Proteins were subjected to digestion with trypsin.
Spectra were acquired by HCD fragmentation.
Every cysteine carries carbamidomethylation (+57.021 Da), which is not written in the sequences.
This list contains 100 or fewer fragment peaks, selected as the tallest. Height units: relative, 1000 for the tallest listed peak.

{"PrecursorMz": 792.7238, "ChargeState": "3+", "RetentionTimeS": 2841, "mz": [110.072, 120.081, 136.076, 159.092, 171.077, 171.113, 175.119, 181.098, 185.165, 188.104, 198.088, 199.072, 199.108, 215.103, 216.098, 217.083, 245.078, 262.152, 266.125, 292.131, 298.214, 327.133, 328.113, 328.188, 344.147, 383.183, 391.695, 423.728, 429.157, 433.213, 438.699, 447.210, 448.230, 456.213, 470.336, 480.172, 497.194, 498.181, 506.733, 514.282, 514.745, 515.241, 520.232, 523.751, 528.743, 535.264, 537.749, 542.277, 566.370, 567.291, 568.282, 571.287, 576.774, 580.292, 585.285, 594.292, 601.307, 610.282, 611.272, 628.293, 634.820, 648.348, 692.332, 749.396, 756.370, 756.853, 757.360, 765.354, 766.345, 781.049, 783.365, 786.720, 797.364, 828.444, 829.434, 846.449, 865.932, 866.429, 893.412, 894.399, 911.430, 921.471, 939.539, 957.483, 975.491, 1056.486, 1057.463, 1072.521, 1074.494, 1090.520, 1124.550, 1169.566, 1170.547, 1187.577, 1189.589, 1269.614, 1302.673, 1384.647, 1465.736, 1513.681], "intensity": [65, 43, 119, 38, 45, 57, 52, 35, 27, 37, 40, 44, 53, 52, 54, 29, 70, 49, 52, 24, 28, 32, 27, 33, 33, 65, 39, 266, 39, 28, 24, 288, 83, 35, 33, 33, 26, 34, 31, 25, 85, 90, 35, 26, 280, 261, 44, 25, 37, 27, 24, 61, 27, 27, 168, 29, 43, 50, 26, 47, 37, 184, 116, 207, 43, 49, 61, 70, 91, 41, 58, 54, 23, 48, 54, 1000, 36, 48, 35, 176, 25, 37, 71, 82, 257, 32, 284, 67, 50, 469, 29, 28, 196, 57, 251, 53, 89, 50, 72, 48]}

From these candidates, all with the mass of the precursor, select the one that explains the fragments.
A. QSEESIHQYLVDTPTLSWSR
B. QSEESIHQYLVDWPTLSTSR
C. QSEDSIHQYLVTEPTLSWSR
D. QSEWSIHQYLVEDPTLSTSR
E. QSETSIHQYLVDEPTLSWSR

E, i.e. QSETSIHQYLVDEPTLSWSR. b and y ion matches: 10 for A, 4 for B, 11 for C, 4 for D and 23 for E.

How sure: high
Annotation: {"H immonium": 110.072, "Y immonium": 136.076, "W immonium": 159.092, "int PT-CO": 171.113, "y(1)": 175.119, "int PT-H2O": 181.098, "a(2)": 188.104, "b(2)-H2O": 198.088, "b(2)-NH3": 199.072, "int PT": 199.108, "int VD": 215.103, "b(2)": 216.098, "int SE": 217.083, "int DE": 245.078, "y(2)": 262.152, "int HQ": 266.125, "int QY": 292.131, "b(3)-H2O": 327.133, "b(3)-NH3": 328.113, "int LVD": 328.188, "int VDE": 344.147, "b(7)-H2O^2": 383.183, "y(7)^2": 423.728, "b(8)-H2O^2": 447.210, "y(3)": 448.230, "b(8)^2": 456.213, "b(9)-H2O^2": 528.743, "y(4)": 535.264, "b(9)^2": 537.749, "int IHQY": 542.277, "b(10)-H2O^2": 585.285, "b(10)^2": 594.292, "b(6)-H2O": 628.293, "b(11)-H2O^2": 634.820, "y(5)": 648.348, "b(12)-H2O^2": 692.332, "y(6)": 749.396, "b(13)-H2O^2": 756.853, "b(13)-H2O^2 isotope": 757.360, "b(7)-H2O": 765.354, "b(7)-NH3": 766.345, "b(7)": 783.365, "precursor-H2O^3": 786.720, "y(7)-H2O": 828.444, "y(7)": 846.449, "y(14)^2": 865.932, "y(14)^2 isotope": 866.429, "b(8)-H2O": 893.412, "b(8)-NH3": 894.399, "b(8)": 911.430, "y(8)-H2O": 957.483, "y(8)": 975.491, "b(9)-H2O": 1056.486, "b(9)-NH3": 1057.463, "b(9)": 1074.494, "y(9)": 1090.520, "y(19)^2": 1124.550, "b(10)-H2O": 1169.566, "b(10)-NH3": 1170.547, "b(10)": 1187.577, "y(10)": 1189.589, "b(11)-NH3": 1269.614, "y(11)": 1302.673, "b(12)-NH3": 1384.647, "y(12)": 1465.736, "b(13)-NH3": 1513.681}